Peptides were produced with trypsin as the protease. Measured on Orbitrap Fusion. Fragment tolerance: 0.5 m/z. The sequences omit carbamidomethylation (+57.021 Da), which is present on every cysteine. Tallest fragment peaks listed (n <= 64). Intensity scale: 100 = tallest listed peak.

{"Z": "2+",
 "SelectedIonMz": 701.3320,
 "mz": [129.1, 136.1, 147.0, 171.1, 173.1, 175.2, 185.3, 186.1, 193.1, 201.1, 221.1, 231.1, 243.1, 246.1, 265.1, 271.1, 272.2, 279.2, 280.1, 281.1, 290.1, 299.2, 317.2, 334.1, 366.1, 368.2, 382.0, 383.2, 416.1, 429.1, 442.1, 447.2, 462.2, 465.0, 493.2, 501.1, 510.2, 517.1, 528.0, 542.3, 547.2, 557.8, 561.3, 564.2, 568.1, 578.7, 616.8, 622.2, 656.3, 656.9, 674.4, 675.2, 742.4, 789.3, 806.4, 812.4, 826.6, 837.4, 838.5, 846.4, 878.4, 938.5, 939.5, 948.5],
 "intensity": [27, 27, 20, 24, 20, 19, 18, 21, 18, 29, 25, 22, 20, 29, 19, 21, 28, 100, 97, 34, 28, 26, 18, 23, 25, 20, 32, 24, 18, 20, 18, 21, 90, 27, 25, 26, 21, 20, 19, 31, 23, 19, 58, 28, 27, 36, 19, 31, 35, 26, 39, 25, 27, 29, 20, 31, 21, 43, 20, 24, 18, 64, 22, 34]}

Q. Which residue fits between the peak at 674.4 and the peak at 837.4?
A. The residue mass of tyrosine (Y) is 163.1, which matches the gap of 163.0.

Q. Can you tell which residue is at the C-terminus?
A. That is lysine (K).

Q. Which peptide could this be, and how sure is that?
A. GDGSM[Oxidation]TYLVSEVK [99%]

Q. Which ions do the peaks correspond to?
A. [(462.2, "y4"), (938.5, "y8"), (561.3, "y5"), (837.4, "y7"), (674.4, "y6"), (246.1, "y2"), (129.1, "y1-18"), (136.1, "immonium Y"), (547.2, "b6-18"), (939.5, "y8 iso1"), (147.0, "y1"), (173.1, "b2"), (838.5, "y7 iso1"), (317.2, "b4")]

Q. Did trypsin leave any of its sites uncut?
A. Missed cleavages: none.

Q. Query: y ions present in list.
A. y1, y2, y4, y5, y6, y7 and y8.

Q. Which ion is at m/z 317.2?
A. The identity of the m/z 317.2 peak is b4: the first 4 residues (GDGS), charge 1+.